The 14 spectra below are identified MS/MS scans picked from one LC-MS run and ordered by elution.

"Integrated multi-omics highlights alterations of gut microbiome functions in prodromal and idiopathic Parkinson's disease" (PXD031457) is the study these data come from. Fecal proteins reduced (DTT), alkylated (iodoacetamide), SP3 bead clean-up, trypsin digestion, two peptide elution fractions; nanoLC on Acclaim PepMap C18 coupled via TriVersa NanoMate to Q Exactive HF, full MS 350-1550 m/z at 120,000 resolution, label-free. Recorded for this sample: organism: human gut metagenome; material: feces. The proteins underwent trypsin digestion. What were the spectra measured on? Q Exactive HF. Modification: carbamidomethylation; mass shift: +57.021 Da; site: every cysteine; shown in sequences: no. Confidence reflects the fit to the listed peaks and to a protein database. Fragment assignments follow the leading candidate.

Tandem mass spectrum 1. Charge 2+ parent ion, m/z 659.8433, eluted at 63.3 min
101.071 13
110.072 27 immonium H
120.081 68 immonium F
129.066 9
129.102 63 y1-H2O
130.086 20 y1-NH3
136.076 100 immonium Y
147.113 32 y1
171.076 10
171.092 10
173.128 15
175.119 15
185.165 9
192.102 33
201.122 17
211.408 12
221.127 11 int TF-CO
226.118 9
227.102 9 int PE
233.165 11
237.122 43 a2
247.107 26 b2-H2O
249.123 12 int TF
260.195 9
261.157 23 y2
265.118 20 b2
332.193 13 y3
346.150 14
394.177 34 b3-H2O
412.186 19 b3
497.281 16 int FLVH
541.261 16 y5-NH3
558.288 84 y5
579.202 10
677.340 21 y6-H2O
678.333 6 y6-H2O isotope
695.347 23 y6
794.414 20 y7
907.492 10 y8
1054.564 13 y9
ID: YTFLVHPEANK, very high, 99%
Elemental formula: C62H91N15O17
Explained intensity: 79%
Measured neutral mass: 1317.672 Da
Residues whose order the peaks leave open: Y1-T2, P7-E8

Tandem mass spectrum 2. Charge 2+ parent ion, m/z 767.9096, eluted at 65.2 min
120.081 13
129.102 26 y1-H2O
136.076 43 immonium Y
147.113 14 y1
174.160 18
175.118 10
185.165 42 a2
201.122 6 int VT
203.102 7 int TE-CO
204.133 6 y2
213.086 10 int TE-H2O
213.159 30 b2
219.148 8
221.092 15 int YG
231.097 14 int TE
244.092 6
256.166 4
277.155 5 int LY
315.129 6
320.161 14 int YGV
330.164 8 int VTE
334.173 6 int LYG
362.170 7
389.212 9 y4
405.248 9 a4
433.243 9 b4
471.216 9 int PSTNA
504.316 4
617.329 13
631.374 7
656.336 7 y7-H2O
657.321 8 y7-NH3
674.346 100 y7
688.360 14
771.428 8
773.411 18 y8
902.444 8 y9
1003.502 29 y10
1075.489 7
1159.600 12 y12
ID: VLYGVTEVPSTNAGK, very high, 99%
Elemental formula: C68H111N17O23
Explained intensity: 79%
Measured neutral mass: 1533.805 Da
Residues whose order the peaks leave open: V1-L2, P9-T11, N12-A13

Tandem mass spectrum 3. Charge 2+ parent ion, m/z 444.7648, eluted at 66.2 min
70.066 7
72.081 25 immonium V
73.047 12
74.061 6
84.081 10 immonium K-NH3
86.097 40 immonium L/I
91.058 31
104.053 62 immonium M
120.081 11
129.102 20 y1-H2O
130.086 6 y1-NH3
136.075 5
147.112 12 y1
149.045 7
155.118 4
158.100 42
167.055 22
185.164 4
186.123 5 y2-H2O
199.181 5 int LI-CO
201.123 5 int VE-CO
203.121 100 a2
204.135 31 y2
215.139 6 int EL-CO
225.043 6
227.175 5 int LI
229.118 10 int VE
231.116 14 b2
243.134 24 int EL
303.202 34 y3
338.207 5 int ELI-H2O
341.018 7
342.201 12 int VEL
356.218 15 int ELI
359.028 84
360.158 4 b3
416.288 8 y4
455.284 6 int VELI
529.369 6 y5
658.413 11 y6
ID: MVELIVGK, very high, 99%
Elemental formula: C40H73N9O11S
Explained intensity: 66%
Measured neutral mass: 887.515 Da
Residues whose order the peaks leave open: M1-V2

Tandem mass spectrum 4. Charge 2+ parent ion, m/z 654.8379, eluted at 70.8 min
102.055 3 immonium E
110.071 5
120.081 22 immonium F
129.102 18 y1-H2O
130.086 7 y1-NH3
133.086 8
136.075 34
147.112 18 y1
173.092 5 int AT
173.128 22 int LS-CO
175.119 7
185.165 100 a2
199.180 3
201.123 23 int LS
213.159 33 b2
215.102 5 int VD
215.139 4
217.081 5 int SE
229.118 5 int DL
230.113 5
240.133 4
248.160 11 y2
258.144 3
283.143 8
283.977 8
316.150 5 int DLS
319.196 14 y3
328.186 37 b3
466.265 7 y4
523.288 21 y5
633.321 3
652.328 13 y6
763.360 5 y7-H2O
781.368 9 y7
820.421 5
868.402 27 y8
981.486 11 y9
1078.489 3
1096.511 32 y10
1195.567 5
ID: IVDLSEEGFATK, very high, 99%
Elemental formula: C58H93N13O21
Explained intensity: 81%
Measured neutral mass: 1307.661 Da
Residues whose order the peaks leave open: I1-V2

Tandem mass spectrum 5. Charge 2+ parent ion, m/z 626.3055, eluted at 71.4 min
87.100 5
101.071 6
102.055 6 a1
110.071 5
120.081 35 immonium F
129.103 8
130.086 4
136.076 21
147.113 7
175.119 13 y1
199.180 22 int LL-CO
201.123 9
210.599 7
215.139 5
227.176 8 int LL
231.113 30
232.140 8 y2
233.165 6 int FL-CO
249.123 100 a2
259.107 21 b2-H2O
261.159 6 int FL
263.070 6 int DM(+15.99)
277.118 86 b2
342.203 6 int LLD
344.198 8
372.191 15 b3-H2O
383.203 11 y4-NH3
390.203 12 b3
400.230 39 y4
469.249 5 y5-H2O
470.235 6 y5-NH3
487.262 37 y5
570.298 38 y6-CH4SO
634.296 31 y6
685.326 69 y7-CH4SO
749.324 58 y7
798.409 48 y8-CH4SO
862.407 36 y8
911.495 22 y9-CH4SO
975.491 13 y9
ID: EFLLDM(+15.99)SPAGR, very high, 99%
Elemental formula: C54H86N14O18S
Explained intensity: 87%
Measured neutral mass: 1250.596 Da
Residues whose order the peaks leave open: E1-F2, P8-A9

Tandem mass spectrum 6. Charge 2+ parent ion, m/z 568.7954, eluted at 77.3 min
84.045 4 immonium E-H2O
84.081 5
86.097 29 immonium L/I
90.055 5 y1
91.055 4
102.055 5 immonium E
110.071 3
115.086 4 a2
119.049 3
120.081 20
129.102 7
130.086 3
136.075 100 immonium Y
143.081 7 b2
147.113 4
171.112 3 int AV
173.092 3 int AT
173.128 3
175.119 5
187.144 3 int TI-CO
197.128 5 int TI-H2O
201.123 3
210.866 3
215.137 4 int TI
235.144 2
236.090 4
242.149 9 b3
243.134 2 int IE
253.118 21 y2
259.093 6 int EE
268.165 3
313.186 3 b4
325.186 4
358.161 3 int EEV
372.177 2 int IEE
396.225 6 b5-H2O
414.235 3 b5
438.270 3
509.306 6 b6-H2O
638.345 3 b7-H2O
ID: AAVATIEEVYA, very high, 99%
Elemental formula: C51H81N11O18
Explained intensity: 75%
Measured neutral mass: 1135.576 Da
Residues whose order the peaks leave open: I6-V9

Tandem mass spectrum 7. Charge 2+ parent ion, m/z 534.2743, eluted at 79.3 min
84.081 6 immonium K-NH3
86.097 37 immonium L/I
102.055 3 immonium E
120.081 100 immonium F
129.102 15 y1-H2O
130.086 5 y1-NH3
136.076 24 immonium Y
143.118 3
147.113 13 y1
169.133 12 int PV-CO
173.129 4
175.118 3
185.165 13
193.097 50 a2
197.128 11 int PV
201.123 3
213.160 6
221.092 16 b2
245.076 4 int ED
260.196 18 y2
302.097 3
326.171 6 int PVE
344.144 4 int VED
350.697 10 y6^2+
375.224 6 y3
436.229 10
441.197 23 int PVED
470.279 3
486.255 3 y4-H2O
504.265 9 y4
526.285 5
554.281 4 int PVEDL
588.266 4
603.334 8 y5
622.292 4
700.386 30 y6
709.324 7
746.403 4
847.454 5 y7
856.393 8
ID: GYFPVEDLK, very high, 99%
Elemental formula: C51H74N10O15
Explained intensity: 84%
Measured neutral mass: 1066.534 Da
Residues whose order the peaks leave open: G1-Y2

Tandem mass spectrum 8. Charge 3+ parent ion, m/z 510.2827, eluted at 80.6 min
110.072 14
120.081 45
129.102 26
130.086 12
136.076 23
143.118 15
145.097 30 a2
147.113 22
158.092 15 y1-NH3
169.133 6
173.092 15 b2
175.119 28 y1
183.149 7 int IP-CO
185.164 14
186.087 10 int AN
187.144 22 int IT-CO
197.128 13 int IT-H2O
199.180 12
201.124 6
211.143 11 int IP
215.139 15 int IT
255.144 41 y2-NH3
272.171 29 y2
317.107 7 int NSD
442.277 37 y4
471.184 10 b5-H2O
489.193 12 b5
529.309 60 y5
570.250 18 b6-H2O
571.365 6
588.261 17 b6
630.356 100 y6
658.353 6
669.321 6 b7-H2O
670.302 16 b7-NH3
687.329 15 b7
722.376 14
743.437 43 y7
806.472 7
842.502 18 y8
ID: TANSDVVVITSGIPR, very high, 99%
Elemental formula: C65H113N19O23
Explained intensity: 72%
Measured neutral mass: 1527.826 Da
Residues whose order the peaks leave open: T1-A2, N3-D5, G12-I13

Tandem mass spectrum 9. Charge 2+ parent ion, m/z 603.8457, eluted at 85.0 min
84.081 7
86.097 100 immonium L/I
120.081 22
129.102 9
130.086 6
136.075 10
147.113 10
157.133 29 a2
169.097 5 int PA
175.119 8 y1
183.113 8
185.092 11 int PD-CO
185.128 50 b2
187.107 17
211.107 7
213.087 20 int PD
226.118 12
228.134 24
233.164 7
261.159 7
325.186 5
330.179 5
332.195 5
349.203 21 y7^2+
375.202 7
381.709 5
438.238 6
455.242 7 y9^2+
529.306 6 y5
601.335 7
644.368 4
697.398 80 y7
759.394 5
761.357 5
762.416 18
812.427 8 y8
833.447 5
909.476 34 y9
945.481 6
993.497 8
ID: ALLPDPASLGPR, very high, 99%
Elemental formula: C54H91N15O16
Explained intensity: 61%
Measured neutral mass: 1205.677 Da
Residues whose order the peaks leave open: A1-L2, P6-A7, S8-P11

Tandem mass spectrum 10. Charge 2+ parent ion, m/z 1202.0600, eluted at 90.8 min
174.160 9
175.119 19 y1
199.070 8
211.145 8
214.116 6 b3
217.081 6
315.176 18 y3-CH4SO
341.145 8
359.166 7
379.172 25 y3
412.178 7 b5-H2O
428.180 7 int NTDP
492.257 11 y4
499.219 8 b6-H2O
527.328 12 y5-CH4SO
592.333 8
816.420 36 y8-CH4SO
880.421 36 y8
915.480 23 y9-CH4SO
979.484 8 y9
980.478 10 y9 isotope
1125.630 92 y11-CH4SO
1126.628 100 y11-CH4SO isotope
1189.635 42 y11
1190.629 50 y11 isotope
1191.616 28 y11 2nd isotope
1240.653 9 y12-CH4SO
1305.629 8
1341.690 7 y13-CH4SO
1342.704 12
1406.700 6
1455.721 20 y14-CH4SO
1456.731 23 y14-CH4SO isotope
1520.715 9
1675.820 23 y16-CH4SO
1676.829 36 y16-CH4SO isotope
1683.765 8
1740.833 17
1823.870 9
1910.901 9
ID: AAASESFGYNTDPIVSSDVIGM(+15.99)R, high, 90%
Elemental formula: C102H159N27O38S
Explained intensity: 83%
Measured neutral mass: 2402.105 Da
Residues whose order the peaks leave open: S4-D12, P13-I14, S16-V19, G21-M22

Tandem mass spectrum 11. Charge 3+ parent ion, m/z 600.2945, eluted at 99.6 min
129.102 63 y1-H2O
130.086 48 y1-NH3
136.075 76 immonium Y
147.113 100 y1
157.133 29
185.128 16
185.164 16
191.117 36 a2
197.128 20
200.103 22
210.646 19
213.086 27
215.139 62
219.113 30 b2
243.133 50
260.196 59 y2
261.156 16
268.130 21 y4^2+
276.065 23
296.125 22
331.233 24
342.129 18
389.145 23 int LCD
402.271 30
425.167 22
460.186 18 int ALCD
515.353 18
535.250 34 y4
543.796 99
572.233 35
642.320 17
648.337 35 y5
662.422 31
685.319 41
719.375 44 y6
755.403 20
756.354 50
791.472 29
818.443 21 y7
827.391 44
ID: AFAQVDGYEVALCDIK, high, 90%
Elemental formula: C80H123N19O26S
Explained intensity: 43%
Measured neutral mass: 1797.862 Da
Residues whose order the peaks leave open: A1-F2, A3-E9, C13-D14

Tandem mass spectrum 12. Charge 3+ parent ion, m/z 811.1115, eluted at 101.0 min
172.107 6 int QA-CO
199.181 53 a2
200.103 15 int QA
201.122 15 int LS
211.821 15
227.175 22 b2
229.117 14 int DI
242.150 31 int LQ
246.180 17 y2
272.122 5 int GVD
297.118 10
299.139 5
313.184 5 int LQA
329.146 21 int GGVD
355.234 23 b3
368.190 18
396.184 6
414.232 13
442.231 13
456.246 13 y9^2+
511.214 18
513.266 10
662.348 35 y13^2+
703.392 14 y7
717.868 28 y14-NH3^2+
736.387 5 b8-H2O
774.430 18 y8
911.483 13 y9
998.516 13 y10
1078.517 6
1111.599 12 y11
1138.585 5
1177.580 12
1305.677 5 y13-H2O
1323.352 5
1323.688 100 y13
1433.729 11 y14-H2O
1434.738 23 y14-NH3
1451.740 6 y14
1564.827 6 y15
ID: LLQAGGVDIIQPDLSHAGGLTEVK, high, 90%
Elemental formula: C107H179N29O35
Explained intensity: 79%
Measured neutral mass: 2430.313 Da
Residues whose order the peaks leave open: A4-I9, P12-D13, G18-E22, V23-K24

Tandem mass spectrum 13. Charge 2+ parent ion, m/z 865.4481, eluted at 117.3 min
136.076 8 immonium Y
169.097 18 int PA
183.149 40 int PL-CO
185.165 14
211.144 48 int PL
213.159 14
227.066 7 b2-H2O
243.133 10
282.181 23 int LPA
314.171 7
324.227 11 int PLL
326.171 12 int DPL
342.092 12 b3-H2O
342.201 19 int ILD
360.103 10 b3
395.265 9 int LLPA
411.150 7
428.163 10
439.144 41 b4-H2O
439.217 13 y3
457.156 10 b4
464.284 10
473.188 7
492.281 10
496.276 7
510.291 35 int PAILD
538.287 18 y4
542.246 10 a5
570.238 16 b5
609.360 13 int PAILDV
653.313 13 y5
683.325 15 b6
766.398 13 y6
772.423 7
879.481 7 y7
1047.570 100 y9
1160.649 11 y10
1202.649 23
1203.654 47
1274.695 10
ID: EDDPLLPAILDVYEK, very high, 99%
Elemental formula: C79H124N16O27
Explained intensity: 75%
Measured neutral mass: 1728.882 Da
Residues whose order the peaks leave open: E1-D3, P7-A8, Y13-K15

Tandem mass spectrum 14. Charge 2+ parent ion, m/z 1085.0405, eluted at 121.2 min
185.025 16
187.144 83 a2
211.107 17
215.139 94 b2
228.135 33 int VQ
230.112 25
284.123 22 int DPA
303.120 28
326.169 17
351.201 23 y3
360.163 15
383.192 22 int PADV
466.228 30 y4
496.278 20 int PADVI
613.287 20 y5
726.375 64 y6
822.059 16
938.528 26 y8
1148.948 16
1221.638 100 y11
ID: TLVQEFDDPADVIIFDGFK, high, 90%
Elemental formula: C101H149N21O32
Explained intensity: 78%
Measured neutral mass: 2168.066 Da
Residues whose order the peaks leave open: T1-L2, V3-D8, P9-D11, V12-I13, G17-K19